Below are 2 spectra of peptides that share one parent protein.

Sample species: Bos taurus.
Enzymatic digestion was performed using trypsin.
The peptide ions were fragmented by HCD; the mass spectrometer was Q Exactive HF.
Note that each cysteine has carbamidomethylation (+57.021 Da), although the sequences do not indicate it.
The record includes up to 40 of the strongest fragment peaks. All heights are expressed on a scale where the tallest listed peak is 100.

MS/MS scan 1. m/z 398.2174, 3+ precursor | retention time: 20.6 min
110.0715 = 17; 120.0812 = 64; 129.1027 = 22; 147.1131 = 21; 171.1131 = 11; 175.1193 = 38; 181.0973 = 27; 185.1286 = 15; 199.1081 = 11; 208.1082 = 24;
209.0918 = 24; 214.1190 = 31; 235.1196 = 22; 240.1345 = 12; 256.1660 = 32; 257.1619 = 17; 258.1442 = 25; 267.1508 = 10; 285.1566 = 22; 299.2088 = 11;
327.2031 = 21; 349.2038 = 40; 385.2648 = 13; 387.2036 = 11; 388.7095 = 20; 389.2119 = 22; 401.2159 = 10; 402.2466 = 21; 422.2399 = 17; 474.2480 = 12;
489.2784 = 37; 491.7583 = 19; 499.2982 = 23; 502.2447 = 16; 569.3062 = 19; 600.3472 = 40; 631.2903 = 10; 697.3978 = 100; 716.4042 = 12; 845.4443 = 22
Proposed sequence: LPHENLSNLR
Conf.: 0.99
Annotation: 175.1193 -> y1 | 402.2466 -> y3 | 489.2784 -> y4 | 716.4042 -> y6 | 845.4443 -> y7 | 491.7583 -> y8(2+) | 387.2036 -> b7-H2O(2+) | 110.0715 -> immonium H

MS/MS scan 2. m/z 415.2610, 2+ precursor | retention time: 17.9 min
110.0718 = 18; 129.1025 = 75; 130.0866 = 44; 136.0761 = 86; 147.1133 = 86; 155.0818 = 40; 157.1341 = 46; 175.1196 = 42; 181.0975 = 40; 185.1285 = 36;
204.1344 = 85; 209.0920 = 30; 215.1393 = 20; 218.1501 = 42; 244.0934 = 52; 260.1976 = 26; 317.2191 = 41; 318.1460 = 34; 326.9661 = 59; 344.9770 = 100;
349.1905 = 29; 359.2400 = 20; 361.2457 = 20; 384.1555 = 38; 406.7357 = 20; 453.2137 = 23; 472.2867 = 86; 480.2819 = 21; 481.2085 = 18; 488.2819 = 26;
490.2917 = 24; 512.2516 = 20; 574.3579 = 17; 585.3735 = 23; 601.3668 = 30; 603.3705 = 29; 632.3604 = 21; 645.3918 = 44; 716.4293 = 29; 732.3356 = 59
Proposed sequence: LAAGASVLK
Conf.: 0.90
Close rivals: ALAKEVAK [0.05]
More than one peptide fits the precursor and some of the fragments.
Annotation, assuming the first: 147.1133 -> y1 | 260.1976 -> y2 | 574.3579 -> y6 | 645.3918 -> y7 | 716.4293 -> y8 | 185.1285 -> b2 | 129.1025 -> y1-H2O | 130.0866 -> y1-NH3 | 215.1393 -> y4-NH3(2+) | 157.1341 -> a2

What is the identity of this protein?
SH3 domain binding protein 1 (SH3BP1, E1BH11).

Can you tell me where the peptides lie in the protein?
LAAGASVLK (311-319), LPHENLSNLR (389-398).

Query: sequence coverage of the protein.
In residues: 19 of 693, or 3%.